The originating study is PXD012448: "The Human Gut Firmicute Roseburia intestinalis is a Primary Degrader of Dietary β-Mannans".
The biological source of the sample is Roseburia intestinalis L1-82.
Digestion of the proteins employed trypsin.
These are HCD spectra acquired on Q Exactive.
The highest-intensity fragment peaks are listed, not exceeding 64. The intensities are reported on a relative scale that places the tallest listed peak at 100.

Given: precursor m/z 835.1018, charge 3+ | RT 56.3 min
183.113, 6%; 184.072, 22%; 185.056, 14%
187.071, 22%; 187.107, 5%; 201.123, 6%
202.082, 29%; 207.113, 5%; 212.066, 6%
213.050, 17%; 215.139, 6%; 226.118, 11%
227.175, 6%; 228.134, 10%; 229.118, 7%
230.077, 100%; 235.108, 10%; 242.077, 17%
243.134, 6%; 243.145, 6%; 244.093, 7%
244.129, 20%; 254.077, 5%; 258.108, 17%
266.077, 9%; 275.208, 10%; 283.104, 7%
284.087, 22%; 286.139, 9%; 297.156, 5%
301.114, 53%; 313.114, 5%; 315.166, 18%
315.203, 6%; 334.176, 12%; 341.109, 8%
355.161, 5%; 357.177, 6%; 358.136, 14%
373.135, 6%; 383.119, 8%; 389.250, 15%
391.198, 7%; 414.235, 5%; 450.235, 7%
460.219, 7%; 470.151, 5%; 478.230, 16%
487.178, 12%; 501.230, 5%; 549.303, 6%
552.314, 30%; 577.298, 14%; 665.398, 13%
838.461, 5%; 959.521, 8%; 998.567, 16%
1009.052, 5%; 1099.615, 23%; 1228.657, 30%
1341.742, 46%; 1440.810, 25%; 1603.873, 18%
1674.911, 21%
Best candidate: NDAGEVSGVAYVLETYGLIYNKK
Probability correct: 0.50
Other possibilities: NDAGEVSGVAYVLETYGIIYNKK (0.50)
Neutral mass: 2502.284 Da
Assigned peaks, taking the likeliest candidate: 275.208 is y2, 389.250 is y3, 552.314 is y4, 665.398 is y5, 998.567 is y8, 1099.615 is y9, 1228.657 is y10, 1341.742 is y11, 1440.810 is y12, 1603.873 is y13, 1674.911 is y14, 959.521 is y17^2+, 1009.052 is y18^2+, 230.077 is b2, 301.114 is b3, 358.136 is b4, 487.178 is b5, 212.066 is b2-18, 213.050 is b2-17, 283.104 is b3-18, 284.087 is b3-17, 341.109 is b4-17, 470.151 is b5-17, 202.082 is a2, 187.071 is int DA, 187.107 is int VS, 201.123 is int EV-28, 207.113 is int AY-28, 215.139 is int LE-28, 226.118 is int VSG-18, 227.175 is int LI, 228.134 is int GVA, 229.118 is int EV, 235.108 is int AY, 243.134 is int LE, 243.145 is int NK, 244.093 is int DAG, 244.129 is int VSG, 258.108 is int AGE, 286.139 is int GEV, 315.166 is int SGVA, 334.176 is int VAY, 357.177 is int AGEV, 373.135 is int DAGE, 391.198 is int IYN